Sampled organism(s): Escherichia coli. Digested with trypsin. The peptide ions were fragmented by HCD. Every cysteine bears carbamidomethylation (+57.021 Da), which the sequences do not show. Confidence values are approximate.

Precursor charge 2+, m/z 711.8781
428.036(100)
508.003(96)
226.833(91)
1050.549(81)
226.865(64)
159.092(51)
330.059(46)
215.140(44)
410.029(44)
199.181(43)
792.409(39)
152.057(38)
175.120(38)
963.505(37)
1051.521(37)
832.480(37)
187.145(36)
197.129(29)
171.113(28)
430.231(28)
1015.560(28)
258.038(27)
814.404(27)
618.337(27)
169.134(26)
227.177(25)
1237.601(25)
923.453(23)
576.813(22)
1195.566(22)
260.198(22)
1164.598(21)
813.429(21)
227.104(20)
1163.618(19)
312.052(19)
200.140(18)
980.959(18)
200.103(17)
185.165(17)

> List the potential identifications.
TGTLSMTIQAMLR
Confidence: almost certain

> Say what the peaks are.
1050.549: y(9)
175.120: y(1)
963.505: y(8)
832.480: y(7)
618.337: y(5)
1163.618: y(10)

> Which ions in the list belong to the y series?
y1, y5, y7, y8, y9 and y10.

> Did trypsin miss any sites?
No site was missed.